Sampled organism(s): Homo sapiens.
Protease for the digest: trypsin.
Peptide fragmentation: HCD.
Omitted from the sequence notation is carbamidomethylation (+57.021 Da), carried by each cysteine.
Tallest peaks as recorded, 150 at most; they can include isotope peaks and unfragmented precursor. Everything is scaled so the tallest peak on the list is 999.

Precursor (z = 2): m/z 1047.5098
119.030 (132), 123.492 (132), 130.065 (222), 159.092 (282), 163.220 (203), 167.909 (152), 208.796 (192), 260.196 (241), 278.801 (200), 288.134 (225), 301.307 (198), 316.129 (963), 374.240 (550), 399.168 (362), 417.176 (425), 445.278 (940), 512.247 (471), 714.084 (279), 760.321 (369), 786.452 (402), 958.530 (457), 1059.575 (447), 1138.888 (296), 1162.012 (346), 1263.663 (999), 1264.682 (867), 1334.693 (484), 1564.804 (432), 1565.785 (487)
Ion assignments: 260.196 -> y2; 374.240 -> y3; 445.278 -> y4; 786.452 -> y7; 958.530 -> y9; 1059.575 -> y10; 1263.663 -> y12; 1334.693 -> y13; 316.129 -> b2; 417.176 -> b3; 760.321 -> b6; 399.168 -> b3-H2O; 512.247 -> b4-H2O; 288.134 -> a2; 159.092 -> immonium W
Candidates, best first:
#1 WETLN[Deamidated]DAGFTTANNIANLK | 0.99
Modified residues: deamidation on N5
Precursor mass error: -0.7 ppm
Matched intensity: 65%
Cleavages seen: 10 of 18
Source protein: Cyclin-dependent kinase 2-interacting protein (CINP, Q9BW66)
Protein's organism: Homo sapiens
Precursor neutral mass: 2093.005 Da